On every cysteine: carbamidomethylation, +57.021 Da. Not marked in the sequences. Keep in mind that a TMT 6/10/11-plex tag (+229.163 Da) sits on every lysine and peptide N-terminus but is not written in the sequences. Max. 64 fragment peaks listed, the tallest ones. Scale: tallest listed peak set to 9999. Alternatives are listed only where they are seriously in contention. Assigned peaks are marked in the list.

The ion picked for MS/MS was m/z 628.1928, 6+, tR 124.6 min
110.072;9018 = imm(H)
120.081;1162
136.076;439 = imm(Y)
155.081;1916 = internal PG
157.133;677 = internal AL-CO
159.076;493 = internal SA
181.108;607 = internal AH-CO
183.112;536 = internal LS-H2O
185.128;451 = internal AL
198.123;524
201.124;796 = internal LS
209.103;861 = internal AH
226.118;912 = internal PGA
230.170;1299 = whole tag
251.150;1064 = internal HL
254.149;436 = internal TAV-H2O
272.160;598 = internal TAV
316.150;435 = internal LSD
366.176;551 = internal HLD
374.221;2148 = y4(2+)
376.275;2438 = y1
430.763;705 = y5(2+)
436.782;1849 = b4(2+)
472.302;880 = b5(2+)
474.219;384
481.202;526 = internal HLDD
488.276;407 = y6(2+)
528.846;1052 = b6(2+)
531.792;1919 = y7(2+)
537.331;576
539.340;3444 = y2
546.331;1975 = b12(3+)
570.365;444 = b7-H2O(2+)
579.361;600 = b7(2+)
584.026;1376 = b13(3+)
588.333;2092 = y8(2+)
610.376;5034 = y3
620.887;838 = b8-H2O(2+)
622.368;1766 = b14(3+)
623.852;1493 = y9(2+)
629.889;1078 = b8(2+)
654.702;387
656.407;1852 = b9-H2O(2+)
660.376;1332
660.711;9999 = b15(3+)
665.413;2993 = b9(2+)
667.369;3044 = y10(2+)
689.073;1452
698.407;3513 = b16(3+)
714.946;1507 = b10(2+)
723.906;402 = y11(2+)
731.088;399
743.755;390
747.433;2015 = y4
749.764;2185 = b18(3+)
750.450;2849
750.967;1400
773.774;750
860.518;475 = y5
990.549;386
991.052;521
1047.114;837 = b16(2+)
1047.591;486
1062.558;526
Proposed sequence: KVADALTTAVAHLDDLPGALSALSDLHAYK
How sure: 0.99
Other candidates: none in contention
Mods: only the fixed ones; Monoisotopic mass: 3763.1129 Da; Precursor error: +0.1 ppm; Matched intensity: 86%; Cleavages seen: 24 of 29; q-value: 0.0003; Observed mass: 3763.113 Da

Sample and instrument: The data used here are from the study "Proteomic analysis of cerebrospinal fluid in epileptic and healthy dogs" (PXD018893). The sample material stems from Canis lupus familiaris. CSF proteins (35 µg) reduced, alkylated, acetone-precipitated, trypsin-digested, TMT sixplex labelled with pooled internal standard; nanoLC on 50 cm PepMap C18, 120 min gradient, Q Exactive Plus positive mode DDA Top8 with HCD. Experimental condition: material: cerebrospinal fluid. Proteins were subjected to digestion with trypsin. These spectra were measured on Q Exactive Plus.